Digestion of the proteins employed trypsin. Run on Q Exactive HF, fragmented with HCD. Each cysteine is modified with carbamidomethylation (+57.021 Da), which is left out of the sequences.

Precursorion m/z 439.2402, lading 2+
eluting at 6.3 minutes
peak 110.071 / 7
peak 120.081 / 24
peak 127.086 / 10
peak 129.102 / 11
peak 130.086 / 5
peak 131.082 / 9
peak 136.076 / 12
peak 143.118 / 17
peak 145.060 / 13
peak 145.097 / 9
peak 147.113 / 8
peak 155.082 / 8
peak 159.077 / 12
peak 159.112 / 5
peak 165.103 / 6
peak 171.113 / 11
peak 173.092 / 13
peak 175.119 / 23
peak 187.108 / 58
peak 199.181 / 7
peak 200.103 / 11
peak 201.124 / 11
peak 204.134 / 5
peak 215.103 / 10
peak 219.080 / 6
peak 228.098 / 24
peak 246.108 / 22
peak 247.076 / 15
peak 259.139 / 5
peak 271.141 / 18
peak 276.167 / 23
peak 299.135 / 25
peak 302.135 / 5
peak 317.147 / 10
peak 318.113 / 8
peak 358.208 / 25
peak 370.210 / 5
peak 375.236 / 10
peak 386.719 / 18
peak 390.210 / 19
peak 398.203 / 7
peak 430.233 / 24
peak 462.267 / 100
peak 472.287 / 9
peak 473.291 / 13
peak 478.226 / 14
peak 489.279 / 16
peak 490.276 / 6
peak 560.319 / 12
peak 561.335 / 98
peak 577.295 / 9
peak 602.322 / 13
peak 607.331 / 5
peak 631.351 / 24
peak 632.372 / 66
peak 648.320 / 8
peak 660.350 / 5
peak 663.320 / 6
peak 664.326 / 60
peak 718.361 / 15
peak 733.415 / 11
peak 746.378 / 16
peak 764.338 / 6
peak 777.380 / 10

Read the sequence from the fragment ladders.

The precursor, m/z 439.2402 with charge state 2+, has neutral mass 876.466 Da.

The y series goes from the C-terminus, and its starting value is water plus a proton (19.018):
y1 175.119: +156.101 = R
y2 276.167: +101.048 = T
y3 375.236: +99.069 = V
y4 462.267: +87.031 = S
y5 561.335: +99.068 = V
y6 632.372: +71.037 = A
y7 733.415: +101.043 = T
From the end of the y ladder to the whole peptide (MH+): 144.06 = maybe G + S; order not shown

The b ladder begins at 1.007 (a proton) and is read from the N-terminus:
b2 145.060: +144.053 = maybe G + S; order not shown
b3 246.108: +101.048 = T
b4 317.147: +71.039 = A

Reading, N- to C-terminus: [144.053]TAVSVTR (unresolved stretches are given as masses).

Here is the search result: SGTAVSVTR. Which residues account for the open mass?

SG weighs 144.053, for the gap of 144.053.
Whole peptide: calculated 876.466 Da, measured 876.466.

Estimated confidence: firm
Annotation: {"internal-GT-CO": 131.082, "internal-AV-CO": 143.118, "b2": 145.060, "internal-TA-CO": 145.097, "internal-TA-H2O": 155.082, "internal-GT": 159.077, "internal-VS-CO": 159.112, "internal-AV": 171.113, "internal-TA": 173.092, "y1": 175.119, "internal-VS": 187.108, "internal-VT": 201.124, "b3-H2O": 228.098, "b3": 246.108, "y2-NH3": 259.139, "y2": 276.167, "b4-H2O": 299.135, "b4": 317.147, "y3-NH3": 358.208, "y3": 375.236, "y8-H2O++": 386.719, "b5-H2O": 398.203, "precursor-H2O++": 430.233, "y4": 462.267, "y5": 561.335, "y6": 632.372, "y7": 733.415}